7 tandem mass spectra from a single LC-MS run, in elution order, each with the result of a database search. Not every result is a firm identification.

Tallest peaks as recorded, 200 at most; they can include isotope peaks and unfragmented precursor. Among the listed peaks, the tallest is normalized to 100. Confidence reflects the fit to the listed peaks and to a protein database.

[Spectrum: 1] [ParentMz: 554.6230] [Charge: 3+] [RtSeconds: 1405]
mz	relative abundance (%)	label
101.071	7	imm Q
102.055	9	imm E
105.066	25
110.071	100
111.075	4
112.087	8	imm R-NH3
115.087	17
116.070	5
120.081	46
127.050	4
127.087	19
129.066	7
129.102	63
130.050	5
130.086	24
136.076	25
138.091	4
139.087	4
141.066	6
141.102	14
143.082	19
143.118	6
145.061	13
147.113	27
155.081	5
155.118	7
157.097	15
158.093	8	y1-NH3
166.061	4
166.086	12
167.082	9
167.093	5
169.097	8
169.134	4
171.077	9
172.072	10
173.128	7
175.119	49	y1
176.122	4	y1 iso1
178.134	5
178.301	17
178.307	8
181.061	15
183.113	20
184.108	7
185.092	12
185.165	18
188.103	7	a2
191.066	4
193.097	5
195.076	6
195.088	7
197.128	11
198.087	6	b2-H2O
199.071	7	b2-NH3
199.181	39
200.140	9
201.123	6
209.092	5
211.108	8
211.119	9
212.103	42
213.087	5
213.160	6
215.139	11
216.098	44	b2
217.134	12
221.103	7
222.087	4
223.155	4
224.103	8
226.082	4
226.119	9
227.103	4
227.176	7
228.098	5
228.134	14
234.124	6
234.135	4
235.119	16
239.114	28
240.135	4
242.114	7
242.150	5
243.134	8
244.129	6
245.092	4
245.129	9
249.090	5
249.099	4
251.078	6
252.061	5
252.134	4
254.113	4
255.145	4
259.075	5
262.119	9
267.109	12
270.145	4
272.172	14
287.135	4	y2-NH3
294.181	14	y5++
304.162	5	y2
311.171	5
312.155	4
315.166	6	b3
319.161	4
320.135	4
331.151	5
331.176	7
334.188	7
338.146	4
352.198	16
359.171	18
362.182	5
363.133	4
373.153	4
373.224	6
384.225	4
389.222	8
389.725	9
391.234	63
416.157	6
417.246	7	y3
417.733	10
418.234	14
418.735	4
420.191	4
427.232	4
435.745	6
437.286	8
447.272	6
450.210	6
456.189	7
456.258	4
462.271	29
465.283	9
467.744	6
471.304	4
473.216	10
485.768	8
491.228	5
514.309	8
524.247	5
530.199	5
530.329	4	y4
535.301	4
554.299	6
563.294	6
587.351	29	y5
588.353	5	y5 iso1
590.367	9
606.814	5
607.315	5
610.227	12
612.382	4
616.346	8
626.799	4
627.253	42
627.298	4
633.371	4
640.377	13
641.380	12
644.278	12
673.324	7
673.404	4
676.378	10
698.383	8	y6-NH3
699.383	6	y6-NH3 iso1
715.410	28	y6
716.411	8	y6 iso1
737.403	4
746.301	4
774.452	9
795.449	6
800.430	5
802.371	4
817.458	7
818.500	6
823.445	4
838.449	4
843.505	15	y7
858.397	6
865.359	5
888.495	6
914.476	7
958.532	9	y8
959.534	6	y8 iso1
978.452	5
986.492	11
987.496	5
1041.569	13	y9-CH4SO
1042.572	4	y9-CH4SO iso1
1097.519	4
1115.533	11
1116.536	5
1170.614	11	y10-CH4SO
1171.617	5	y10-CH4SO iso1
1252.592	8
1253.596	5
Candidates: {"SQVIEM[+15.9949]DKQGLIER": 0.90}
Explained intensity: 17%; Bonds covered: 10 of 13; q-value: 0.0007; Protein: Uncharacterized protein (O3P69_005600, A0AAW0U6F9); Residues whose order the peaks leave open: S1-Q2, I4-M6

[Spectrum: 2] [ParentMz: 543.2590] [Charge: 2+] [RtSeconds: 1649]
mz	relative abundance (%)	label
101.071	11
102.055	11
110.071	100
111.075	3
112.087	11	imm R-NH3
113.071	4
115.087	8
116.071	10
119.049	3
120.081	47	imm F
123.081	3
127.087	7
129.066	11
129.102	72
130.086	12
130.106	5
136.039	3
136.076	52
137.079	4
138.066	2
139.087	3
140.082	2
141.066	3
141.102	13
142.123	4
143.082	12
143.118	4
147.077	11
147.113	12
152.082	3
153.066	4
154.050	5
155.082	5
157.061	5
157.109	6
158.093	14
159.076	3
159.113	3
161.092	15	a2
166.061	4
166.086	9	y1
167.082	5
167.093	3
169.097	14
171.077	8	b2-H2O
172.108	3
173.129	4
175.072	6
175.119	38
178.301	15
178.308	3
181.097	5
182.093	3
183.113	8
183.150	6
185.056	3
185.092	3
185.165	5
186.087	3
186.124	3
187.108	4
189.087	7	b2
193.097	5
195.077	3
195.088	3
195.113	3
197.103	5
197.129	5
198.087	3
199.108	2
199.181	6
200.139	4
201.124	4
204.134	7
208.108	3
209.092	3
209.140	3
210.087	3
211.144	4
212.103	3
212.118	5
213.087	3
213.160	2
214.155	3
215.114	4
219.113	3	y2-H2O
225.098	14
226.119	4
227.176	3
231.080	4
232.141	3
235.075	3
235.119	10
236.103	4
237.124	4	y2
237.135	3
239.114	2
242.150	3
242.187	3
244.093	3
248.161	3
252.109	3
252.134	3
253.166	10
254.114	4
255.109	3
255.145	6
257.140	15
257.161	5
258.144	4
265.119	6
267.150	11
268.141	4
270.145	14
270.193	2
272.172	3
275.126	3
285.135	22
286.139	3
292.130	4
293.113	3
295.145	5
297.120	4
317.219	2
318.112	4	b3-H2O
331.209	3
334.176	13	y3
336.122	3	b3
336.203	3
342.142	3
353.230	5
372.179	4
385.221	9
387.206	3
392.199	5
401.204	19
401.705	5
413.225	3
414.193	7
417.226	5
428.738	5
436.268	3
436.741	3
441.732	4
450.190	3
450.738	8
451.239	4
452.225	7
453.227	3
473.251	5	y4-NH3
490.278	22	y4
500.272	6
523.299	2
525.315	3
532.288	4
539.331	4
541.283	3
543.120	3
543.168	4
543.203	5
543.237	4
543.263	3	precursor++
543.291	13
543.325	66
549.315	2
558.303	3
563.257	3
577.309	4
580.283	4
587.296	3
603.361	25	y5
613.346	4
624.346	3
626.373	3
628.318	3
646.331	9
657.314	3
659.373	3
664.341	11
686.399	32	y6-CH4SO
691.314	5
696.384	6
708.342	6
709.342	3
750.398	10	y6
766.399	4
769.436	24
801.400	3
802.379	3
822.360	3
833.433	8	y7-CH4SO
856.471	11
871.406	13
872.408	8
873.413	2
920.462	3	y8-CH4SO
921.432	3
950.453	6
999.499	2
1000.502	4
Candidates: {"TSM[+15.9949]M[+15.9949]IRPAF": 0.90}
Explained intensity: 16%; Bonds covered: 7 of 8; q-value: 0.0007; Residues whose order the peaks leave open: T1-S2
Further peaks fit a co-eluting peptide: HSPLTQHVVLPAM[+15.9949]YEVKPHHFTK [z=5] - y1 147.113, b2 225.098, y2 248.161, y4 532.288, b6 664.341, y6 766.399, b7 801.400

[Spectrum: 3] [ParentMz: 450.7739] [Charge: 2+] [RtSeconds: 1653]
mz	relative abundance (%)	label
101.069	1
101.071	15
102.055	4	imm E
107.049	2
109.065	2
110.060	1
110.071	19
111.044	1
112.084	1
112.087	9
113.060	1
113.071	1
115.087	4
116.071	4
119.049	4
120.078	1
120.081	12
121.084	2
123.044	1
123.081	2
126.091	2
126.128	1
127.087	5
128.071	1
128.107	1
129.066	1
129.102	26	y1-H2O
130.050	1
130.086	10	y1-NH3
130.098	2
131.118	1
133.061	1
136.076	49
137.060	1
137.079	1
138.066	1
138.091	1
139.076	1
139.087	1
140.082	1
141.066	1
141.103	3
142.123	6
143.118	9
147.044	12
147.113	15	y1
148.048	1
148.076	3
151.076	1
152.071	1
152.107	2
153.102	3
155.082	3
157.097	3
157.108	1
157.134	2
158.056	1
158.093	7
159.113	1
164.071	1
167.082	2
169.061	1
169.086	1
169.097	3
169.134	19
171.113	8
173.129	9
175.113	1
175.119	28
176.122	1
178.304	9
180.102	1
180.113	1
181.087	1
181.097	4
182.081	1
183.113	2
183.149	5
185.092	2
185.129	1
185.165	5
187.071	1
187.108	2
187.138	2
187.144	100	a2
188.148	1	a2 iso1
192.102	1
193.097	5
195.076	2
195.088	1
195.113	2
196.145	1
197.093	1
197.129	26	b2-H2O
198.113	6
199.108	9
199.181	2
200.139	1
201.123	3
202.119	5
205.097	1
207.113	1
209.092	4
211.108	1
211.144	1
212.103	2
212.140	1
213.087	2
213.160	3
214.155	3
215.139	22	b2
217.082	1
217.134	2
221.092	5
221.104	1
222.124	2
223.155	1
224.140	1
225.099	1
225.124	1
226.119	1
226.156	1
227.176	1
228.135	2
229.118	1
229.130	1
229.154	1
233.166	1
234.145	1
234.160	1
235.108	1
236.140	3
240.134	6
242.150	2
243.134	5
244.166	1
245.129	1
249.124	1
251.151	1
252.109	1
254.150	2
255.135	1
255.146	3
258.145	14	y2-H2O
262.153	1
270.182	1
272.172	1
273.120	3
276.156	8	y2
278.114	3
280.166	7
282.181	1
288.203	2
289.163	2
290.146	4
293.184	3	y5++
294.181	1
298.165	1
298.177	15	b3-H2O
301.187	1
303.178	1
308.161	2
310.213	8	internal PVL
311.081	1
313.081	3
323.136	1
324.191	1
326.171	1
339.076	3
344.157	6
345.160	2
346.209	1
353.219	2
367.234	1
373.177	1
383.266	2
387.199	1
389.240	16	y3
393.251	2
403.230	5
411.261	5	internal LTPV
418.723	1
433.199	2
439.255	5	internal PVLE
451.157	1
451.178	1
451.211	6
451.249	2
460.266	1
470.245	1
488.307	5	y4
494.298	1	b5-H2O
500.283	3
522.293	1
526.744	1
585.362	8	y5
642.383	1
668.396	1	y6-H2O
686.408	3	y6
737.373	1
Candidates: {"TLTPVLEK": 0.99}
Explained intensity: 36%; Bonds covered: 6 of 7; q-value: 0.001; Protein: glutathione transferase (O3P69_018200, A0AAW0TIX1); Residues whose order the peaks leave open: T1-L2

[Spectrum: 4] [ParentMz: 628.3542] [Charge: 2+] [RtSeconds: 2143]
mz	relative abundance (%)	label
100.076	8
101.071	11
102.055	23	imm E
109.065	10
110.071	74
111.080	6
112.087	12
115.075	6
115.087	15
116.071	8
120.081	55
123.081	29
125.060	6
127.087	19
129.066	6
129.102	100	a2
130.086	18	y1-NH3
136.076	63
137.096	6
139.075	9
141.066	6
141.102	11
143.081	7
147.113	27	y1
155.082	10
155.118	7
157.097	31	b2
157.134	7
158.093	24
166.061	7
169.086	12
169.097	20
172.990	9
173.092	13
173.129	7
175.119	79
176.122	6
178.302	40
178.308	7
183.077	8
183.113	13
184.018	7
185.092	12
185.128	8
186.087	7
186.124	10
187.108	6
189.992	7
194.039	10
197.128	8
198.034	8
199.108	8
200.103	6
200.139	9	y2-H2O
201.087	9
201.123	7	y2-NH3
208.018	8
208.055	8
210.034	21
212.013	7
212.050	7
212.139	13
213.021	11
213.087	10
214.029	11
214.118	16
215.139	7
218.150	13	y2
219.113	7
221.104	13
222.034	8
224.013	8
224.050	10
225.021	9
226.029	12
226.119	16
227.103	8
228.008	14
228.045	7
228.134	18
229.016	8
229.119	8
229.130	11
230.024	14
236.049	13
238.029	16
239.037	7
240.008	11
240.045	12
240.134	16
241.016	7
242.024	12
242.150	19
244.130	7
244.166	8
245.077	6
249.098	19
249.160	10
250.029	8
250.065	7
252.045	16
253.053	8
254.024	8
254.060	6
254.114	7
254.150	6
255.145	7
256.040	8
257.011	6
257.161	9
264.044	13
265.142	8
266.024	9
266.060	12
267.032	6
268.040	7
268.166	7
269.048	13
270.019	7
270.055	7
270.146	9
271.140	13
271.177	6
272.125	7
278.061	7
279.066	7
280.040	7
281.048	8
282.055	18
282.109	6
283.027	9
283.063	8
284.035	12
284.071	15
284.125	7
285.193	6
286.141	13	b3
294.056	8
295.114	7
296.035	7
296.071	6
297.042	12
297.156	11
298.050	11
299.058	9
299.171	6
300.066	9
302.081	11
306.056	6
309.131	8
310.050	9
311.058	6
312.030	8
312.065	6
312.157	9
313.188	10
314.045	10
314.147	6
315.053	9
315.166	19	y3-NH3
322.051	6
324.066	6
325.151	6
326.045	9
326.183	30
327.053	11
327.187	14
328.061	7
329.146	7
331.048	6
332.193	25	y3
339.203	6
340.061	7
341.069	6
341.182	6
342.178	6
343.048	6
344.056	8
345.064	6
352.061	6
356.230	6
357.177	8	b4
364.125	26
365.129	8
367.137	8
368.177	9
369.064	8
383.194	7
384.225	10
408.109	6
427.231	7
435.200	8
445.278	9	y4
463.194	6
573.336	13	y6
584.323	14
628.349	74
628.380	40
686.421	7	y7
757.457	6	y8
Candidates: {"GVEAAAAIGAINAK": 0.99}
Explained intensity: 13%; Bonds covered: 10 of 13; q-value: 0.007; Protein: limulus clotting factor C (O3P69_007128, A0AAW0V3Y5); Residues whose order the peaks leave open: G1-V2, G9-A10

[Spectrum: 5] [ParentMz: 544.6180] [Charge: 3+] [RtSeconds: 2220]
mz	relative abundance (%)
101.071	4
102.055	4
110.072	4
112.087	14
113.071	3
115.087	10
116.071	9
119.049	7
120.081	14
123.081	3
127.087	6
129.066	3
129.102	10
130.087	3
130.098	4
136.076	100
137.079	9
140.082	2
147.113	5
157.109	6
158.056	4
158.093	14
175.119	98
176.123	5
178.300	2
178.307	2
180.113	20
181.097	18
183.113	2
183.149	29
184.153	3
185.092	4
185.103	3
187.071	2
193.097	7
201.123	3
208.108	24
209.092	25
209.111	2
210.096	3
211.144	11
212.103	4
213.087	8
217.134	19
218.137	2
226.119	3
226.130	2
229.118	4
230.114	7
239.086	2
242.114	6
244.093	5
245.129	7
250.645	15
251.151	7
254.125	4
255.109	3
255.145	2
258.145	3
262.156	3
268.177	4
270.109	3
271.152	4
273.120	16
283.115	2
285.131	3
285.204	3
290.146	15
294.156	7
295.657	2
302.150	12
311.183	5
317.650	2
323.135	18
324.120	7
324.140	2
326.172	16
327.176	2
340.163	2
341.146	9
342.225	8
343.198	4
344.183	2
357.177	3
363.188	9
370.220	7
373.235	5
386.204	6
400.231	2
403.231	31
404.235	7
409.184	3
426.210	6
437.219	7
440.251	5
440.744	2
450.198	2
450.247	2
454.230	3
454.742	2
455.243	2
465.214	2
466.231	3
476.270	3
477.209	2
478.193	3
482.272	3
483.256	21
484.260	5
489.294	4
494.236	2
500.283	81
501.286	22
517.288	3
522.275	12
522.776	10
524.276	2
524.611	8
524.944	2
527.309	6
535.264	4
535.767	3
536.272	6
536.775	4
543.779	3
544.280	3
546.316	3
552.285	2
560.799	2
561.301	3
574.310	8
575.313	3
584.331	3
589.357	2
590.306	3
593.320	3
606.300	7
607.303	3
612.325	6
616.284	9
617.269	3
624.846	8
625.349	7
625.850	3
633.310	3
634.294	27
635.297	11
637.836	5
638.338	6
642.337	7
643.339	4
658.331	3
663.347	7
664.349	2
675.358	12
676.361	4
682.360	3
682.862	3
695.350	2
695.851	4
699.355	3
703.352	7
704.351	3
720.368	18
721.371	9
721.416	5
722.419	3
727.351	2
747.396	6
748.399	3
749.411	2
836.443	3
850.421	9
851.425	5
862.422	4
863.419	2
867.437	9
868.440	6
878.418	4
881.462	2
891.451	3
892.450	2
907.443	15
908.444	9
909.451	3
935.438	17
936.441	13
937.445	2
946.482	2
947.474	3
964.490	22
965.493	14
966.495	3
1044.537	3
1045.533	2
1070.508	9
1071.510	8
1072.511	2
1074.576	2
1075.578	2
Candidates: no confident match

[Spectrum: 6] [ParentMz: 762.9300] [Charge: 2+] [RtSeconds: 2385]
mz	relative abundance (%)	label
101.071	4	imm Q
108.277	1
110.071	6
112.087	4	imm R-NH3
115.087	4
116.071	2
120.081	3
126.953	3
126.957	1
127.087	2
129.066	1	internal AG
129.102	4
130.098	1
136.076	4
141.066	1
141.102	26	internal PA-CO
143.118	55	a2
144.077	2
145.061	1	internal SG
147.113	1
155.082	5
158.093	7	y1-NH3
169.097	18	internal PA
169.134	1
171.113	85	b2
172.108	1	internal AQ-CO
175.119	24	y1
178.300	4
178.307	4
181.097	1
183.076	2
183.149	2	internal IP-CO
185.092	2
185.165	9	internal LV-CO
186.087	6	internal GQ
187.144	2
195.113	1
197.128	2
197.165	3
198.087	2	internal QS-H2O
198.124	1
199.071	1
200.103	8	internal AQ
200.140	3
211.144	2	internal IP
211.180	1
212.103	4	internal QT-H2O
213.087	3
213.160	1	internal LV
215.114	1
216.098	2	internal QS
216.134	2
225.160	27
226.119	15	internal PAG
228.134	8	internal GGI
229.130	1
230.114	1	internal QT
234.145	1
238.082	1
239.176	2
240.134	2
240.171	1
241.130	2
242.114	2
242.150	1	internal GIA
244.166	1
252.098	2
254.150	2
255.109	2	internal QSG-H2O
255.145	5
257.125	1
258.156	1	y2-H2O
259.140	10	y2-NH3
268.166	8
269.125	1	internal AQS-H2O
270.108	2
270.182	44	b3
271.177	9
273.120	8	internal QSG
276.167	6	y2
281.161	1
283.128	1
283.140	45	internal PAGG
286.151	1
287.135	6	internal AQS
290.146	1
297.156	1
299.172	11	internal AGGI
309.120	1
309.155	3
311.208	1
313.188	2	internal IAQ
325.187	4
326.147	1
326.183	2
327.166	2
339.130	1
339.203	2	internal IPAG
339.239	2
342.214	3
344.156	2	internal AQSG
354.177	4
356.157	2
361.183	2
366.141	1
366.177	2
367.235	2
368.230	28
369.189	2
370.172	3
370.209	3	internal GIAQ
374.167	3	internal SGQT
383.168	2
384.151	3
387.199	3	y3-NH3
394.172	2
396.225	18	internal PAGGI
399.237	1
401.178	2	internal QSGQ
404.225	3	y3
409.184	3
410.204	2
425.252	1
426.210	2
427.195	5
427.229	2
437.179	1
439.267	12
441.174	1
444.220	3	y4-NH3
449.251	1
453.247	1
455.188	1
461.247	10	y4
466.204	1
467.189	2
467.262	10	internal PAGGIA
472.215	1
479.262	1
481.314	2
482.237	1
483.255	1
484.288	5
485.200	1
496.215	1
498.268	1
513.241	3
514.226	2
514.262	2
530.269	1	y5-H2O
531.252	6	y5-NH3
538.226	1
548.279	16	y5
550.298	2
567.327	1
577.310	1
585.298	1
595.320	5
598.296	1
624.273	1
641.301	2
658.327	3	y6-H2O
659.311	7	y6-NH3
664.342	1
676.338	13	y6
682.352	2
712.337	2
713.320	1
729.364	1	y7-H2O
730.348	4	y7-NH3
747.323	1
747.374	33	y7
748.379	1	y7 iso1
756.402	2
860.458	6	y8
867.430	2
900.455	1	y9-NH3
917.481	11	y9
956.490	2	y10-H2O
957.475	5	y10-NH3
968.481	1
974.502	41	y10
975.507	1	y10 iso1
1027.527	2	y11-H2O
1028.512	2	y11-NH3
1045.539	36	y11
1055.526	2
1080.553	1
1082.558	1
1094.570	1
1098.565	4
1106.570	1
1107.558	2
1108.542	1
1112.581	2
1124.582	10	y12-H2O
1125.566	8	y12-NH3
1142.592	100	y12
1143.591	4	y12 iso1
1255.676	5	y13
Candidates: {"GLVIPAGGIAQSGQTR": 0.99}
Explained intensity: 71%; Bonds covered: 14 of 15; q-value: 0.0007; Protein: Uncharacterized protein (O3P69_006805, A0AAW0U1C5); Residues whose order the peaks leave open: G1-L2

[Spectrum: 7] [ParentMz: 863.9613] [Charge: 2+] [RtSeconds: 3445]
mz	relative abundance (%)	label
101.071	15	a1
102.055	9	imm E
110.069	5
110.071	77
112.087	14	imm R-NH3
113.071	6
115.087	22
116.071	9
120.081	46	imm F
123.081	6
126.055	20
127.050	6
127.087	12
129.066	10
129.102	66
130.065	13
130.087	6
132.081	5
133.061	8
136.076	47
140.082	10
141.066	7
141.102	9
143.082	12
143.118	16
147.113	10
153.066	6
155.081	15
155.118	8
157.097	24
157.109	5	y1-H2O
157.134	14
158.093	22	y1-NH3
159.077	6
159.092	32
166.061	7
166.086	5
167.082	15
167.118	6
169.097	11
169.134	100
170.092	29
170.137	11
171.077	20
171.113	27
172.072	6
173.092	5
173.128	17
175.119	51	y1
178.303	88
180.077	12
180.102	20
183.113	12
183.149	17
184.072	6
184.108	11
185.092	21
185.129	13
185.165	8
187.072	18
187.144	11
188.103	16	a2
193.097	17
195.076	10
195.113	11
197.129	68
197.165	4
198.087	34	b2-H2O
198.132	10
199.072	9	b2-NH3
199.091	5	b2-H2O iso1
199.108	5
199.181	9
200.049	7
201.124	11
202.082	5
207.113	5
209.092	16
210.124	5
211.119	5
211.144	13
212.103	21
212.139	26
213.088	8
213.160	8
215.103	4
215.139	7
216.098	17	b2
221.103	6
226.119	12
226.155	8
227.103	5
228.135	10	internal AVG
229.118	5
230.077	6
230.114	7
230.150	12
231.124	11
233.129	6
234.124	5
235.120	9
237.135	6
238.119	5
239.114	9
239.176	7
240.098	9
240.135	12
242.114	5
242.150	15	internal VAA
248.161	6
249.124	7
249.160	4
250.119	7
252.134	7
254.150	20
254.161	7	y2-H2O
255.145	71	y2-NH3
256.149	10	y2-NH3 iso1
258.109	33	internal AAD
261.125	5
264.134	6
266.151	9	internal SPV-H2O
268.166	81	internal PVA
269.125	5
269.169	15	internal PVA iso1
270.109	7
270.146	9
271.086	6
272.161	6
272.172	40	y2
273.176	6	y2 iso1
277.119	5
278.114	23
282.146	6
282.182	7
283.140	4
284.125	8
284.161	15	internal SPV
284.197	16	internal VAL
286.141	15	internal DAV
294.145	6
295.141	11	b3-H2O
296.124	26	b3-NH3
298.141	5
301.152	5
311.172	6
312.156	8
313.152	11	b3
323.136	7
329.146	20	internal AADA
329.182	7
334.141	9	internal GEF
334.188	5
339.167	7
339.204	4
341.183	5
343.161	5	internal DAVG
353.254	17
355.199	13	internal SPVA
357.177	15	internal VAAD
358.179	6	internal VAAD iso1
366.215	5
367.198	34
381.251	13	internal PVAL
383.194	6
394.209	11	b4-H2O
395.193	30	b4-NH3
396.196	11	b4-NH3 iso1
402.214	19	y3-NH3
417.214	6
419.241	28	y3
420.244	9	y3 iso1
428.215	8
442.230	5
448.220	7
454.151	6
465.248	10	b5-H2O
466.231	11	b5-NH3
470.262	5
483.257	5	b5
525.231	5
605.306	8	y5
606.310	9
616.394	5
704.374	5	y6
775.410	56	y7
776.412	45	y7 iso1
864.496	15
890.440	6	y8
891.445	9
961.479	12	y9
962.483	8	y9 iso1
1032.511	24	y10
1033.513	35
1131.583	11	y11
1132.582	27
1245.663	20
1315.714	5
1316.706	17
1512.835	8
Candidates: {"QSPVALVAADAVGEFPR": 0.99}
Explained intensity: 35%; Bonds covered: 13 of 16; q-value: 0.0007; Protein: Carbonic anhydrase (O3P69_006338, A0AAW0U2T6); Residues whose order the peaks leave open: Q1-S2, V4-A5, G13-E14

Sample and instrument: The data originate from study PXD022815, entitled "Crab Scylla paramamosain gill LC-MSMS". The sample was taken from Scylla paramamosain. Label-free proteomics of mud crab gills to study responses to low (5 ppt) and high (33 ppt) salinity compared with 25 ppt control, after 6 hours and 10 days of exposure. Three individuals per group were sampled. Cleaved with trypsin. The spectra come from Orbitrap Fusion Lumos, and fragmentation was by HCD.